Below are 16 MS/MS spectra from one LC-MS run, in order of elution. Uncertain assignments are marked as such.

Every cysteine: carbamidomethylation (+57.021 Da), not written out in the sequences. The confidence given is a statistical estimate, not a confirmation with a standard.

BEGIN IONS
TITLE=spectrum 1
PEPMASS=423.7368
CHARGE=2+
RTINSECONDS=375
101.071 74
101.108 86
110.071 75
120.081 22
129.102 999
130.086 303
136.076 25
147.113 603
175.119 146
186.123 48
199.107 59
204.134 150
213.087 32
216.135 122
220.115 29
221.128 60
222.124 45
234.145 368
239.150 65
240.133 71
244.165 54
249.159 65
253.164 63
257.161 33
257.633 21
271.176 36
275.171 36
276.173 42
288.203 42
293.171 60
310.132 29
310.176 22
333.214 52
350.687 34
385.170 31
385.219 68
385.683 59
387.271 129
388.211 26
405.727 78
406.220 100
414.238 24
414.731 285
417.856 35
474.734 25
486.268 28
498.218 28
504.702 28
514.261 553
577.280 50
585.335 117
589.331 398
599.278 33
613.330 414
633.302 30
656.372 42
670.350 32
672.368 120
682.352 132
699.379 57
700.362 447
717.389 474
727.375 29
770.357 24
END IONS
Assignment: LRDEVSK 0.80
Assignments: 147.113 y1; 234.145 y2; 333.214 y3; 577.280 y5; 385.219 b3; 514.261 b4; 257.633 b4^2; 613.330 b5; 700.362 b6; 350.687 b6^2; 129.102 y1-H2O; 130.086 y1-NH3; 216.135 y2-H2O; 253.164 b2-NH3; 682.352 b6-H2O; 486.268 a4; 585.335 a5; 672.368 a6; 414.731 parent-H2O^2; 101.108 immonium K

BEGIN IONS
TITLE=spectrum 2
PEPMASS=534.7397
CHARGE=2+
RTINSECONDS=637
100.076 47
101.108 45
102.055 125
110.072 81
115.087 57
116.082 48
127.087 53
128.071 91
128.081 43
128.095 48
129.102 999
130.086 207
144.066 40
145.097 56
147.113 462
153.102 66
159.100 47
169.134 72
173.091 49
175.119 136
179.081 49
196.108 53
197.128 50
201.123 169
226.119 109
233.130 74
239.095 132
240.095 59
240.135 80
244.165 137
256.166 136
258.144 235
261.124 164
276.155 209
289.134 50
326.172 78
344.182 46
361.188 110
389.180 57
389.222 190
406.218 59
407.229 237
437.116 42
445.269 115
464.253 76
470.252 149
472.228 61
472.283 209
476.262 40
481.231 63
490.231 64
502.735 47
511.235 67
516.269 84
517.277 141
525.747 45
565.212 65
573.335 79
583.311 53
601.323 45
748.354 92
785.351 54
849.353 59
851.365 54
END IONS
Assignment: no confident match

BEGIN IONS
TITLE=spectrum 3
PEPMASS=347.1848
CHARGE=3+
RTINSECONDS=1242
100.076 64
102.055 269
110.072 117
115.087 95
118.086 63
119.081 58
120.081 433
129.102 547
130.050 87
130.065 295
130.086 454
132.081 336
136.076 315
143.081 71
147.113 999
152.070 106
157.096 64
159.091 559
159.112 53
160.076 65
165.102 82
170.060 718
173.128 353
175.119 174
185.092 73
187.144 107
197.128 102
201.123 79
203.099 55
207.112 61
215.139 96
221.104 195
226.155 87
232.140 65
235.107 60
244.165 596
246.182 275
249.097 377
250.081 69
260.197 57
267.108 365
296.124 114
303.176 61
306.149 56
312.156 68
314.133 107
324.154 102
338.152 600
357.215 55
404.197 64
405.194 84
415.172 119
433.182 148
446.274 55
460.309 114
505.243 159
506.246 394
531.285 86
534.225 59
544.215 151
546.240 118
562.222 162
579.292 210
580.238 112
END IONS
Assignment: EHPSELTVK 0.65
Assignments: 147.113 y1; 246.182 y2; 460.309 y4; 267.108 b2; 580.238 b5; 129.102 y1-H2O; 130.086 y1-NH3; 249.097 b2-H2O; 433.182 b4-H2O; 562.222 b5-H2O; 338.152 b6-H2O^2; 102.055 a1; 296.124 int PSE-H2O; 314.133 int PSE; 110.072 immonium H

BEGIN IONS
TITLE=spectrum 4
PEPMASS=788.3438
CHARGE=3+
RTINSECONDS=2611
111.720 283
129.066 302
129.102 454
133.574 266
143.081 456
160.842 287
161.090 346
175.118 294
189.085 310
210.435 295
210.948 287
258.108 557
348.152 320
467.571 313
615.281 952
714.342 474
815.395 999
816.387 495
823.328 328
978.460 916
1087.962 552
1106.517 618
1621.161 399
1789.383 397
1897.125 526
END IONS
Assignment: STSGEQQGYM[Oxidation]TAQYTVSSEHR 0.90
Assignments: 175.118 y1; 615.281 y5; 714.342 y6; 815.395 y7; 978.460 y8; 1106.517 y9; 1087.962 y19^2; 189.085 b2; 258.108 b3-H2O; 161.090 a2

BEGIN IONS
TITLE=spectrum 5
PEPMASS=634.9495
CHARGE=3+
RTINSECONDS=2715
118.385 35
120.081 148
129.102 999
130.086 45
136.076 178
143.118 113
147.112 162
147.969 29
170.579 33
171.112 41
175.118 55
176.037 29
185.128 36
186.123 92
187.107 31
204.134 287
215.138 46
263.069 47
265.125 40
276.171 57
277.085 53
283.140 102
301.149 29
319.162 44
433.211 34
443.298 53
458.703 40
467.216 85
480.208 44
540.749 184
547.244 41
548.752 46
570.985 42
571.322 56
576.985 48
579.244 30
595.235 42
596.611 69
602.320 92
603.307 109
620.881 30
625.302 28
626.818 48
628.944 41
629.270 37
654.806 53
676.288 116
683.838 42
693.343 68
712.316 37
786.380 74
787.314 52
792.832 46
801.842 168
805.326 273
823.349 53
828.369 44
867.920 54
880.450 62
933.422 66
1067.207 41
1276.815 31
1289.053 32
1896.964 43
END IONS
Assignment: unassigned

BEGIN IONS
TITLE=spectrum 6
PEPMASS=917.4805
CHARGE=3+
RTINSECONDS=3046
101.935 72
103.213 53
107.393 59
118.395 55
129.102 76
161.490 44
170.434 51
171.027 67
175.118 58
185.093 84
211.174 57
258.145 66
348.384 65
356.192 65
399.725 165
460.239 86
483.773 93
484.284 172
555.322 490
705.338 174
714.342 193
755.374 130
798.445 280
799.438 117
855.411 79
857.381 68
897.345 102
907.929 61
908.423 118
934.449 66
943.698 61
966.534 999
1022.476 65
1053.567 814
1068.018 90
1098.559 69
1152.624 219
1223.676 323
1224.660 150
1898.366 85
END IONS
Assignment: unassigned

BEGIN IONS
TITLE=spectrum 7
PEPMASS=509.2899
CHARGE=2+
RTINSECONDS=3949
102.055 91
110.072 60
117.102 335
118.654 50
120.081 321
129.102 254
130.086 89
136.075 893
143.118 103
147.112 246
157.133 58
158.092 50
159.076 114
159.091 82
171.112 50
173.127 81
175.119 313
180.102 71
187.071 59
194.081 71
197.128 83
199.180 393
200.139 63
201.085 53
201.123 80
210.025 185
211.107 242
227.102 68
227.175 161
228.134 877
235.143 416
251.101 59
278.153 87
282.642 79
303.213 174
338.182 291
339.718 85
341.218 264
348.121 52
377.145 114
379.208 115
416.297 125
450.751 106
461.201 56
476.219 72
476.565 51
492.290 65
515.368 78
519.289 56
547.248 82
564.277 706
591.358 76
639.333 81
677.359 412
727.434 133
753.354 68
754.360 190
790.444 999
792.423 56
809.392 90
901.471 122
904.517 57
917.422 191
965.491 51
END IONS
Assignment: VQLLPEYR 0.80
Assignments: 175.119 y1; 338.182 y2; 564.277 y4; 282.642 y4^2; 677.359 y5; 790.444 y6; 228.134 b2; 341.218 b3; 158.092 y1-NH3; 547.248 y4-NH3; 901.471 y7-NH3; 450.751 y7-H2O^2; 211.107 b2-NH3; 200.139 a2; 199.180 int LL-CO; 227.102 int PE; 227.175 int LL; 102.055 immonium E; 136.075 immonium Y

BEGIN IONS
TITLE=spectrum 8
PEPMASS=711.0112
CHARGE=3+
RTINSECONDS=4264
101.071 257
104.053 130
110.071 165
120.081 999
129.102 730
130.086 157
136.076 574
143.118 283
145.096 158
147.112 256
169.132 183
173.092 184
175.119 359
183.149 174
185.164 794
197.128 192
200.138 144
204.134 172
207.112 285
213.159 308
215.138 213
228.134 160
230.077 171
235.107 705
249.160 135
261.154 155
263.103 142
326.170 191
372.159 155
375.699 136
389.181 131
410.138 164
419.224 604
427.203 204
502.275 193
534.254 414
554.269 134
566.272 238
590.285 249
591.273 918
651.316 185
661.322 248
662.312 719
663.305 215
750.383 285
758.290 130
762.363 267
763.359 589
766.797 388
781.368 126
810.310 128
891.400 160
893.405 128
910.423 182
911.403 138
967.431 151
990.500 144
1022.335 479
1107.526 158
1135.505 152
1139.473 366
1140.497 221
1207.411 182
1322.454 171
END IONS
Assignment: unassigned

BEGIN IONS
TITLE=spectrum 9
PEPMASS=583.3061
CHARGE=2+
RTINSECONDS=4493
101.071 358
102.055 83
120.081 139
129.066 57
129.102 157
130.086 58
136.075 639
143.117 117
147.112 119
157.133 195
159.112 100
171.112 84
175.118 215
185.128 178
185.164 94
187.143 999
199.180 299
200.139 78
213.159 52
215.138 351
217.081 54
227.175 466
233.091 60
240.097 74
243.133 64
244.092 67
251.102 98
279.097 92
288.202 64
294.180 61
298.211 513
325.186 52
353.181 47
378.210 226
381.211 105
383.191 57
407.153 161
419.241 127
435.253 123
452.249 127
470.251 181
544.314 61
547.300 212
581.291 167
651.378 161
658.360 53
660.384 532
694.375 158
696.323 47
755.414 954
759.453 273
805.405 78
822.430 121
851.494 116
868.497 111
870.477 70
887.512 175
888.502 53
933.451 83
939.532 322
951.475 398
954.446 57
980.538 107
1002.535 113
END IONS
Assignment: TLEQIEASFK 0.99
Assignments: 147.112 y1; 294.180 y2; 381.211 y3; 452.249 y4; 581.291 y5; 694.375 y6; 822.430 y7; 951.475 y8; 215.138 b2; 129.102 y1-H2O; 130.086 y1-NH3; 805.405 y7-NH3; 187.143 a2; 101.071 immonium Q; 102.055 immonium E; 120.081 immonium F

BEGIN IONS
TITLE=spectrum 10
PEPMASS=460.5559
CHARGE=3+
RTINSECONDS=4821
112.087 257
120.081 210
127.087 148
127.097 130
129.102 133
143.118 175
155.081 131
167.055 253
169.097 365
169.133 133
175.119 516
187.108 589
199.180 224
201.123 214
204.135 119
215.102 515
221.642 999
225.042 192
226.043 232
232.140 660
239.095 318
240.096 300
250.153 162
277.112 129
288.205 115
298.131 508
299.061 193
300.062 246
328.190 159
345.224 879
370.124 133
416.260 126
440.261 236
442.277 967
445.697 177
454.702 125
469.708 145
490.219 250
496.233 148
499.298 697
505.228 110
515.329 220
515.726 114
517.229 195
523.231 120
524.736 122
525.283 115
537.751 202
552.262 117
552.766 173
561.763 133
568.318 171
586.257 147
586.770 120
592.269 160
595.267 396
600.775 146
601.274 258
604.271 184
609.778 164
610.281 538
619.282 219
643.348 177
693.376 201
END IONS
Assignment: unidentified

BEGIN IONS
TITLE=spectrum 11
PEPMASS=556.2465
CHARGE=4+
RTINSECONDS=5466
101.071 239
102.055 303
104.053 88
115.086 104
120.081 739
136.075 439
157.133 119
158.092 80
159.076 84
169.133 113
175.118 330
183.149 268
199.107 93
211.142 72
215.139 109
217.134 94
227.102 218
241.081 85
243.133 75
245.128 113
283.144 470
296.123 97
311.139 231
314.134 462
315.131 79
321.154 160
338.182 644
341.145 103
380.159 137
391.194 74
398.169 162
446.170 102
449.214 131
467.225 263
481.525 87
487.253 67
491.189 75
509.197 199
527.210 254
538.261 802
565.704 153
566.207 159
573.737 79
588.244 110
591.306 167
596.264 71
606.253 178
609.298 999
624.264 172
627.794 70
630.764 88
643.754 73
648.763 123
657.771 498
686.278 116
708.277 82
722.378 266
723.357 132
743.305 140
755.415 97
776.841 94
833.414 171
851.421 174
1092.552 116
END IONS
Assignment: unidentified

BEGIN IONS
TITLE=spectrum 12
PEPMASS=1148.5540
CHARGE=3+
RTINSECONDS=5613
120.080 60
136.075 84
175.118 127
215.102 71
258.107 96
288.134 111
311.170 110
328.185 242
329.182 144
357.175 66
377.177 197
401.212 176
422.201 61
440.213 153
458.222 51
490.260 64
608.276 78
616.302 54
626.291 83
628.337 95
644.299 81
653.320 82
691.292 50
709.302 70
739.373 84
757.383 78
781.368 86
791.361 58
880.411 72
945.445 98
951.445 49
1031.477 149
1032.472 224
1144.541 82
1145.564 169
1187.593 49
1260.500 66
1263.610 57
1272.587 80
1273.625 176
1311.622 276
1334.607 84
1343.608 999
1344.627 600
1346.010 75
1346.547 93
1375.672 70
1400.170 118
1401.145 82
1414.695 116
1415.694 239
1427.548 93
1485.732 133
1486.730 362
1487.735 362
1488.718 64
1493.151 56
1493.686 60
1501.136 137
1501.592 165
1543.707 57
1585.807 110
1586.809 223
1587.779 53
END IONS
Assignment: unknown
Some peaks fit a peptide that may have been co-isolated: YTDESLVAAAQLSYQYISDR, 2+, precursor 1147.05. Ions: 175.118 y1; 377.177 y3; 490.260 y4; 709.302 b6; 1031.477 y8; 1414.695 y12; 1485.732 y13

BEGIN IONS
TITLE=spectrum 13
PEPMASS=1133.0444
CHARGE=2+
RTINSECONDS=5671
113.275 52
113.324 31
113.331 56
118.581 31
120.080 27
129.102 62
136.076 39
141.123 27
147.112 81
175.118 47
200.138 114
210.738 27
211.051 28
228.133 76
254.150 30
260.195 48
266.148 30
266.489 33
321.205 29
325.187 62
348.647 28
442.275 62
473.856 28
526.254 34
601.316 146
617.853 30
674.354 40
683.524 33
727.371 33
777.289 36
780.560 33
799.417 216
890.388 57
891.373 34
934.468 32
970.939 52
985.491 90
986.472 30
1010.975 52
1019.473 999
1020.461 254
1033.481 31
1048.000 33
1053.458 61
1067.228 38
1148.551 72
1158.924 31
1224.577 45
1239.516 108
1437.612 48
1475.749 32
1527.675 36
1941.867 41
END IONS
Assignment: NLPPGSCMFIYWPTPDEIK 0.90
Assignments: 147.112 y1; 260.195 y2; 601.316 y5; 799.417 y7; 985.491 y8; 1148.551 y9; 970.939 y16^2; 1019.473 y17^2; 228.133 b2; 325.187 b3; 129.102 y1-H2O; 200.138 a2; 120.080 immonium F; 136.076 immonium Y

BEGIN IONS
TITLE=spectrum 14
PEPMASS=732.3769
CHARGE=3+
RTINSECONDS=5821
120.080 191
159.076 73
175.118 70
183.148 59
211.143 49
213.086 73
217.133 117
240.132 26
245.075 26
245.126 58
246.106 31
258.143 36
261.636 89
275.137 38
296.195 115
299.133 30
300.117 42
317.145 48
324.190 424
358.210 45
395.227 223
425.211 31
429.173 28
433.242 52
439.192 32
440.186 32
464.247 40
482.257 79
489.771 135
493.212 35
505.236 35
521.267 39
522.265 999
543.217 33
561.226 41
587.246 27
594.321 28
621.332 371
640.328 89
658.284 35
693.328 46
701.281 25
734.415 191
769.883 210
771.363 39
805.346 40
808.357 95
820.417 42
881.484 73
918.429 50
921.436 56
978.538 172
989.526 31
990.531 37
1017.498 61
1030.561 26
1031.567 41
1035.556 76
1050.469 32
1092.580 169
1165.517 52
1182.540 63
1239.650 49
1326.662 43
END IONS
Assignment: no reliable match

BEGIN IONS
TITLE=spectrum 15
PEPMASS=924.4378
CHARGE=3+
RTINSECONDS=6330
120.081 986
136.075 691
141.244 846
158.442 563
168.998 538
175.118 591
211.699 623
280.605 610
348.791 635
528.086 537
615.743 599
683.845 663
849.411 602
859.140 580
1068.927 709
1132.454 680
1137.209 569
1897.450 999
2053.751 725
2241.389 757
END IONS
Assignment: unknown

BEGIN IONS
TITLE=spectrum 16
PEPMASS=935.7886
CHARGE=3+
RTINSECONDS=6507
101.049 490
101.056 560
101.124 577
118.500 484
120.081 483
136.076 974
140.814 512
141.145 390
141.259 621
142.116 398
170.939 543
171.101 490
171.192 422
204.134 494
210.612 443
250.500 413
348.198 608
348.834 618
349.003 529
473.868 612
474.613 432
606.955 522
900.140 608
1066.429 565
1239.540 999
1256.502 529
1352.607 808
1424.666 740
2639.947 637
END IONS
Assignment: unassigned

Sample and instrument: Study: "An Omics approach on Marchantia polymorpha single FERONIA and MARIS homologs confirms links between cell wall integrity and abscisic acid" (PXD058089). In terms of species, the sample is from Marchantia polymorpha. Sample details: run type: fraction series; material: thallus with rhizoids; pooled conditions: Tak-1, Tak-2, Mpfer-1, Mpmri-1; extract: strong cation exchange fractionation; fraction: SCX fraction 7. Proteins were cut into peptides with trypsin. The spectra come from Q Exactive Plus, and fragmentation was by HCD.